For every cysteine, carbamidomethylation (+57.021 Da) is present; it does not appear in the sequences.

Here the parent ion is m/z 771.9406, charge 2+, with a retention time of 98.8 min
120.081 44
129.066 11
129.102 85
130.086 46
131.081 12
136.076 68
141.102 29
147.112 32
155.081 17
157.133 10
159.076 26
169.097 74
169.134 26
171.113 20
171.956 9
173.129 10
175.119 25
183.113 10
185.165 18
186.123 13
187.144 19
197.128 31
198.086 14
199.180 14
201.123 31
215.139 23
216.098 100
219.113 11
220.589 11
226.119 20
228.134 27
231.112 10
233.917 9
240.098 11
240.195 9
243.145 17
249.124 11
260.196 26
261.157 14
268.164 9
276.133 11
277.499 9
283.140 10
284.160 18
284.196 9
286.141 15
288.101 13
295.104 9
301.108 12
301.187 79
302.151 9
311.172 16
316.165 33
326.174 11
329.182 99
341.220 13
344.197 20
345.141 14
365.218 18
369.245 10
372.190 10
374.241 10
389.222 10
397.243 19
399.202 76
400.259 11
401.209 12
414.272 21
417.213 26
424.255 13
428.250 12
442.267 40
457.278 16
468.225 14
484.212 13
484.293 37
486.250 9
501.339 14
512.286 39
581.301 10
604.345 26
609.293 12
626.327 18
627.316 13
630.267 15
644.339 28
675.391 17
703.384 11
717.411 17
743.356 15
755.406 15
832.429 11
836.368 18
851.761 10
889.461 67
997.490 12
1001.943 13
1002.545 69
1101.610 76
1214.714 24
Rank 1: TGGLIVLGDSEQILK
Assignment confidence: 0.99
Close rivals: nothing close
Modified residues: none
Matched intensity: 41%
Precursor neutral mass: 1541.867 Da
Order not shown by the fragments: T1-G2, S10-E11, Q12-I13
Assignments:
- 147.112: y1
- 260.196: y2
- 501.339: y4
- 717.411: y6
- 832.429: y7
- 889.461: y8
- 1002.545: y9
- 1101.610: y10
- 1214.714: y11
- 159.076: b2
- 216.098: b3
- 329.182: b4
- 442.267: b5
- 129.102: y1-18
- 130.086: y1-17
- 198.086: b3-18
- 311.172: b4-18
- 424.255: b5-18
- 131.081: a2
- 301.187: a4
- 414.272: a5
- 228.134: GGL internal
- 284.196: GLI internal
- 286.141: LGD internal
- 341.220: GGLI internal
- 345.141: SEQ internal

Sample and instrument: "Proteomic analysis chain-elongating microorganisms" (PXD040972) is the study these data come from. Recorded for this sample: organism: Clostridium kluyveri-dominated enrichment culture; material: cell pellet; medium: mineral medium. The protease used was trypsin. Acquisition details: instrument Q Exactive, fragmentation HCD.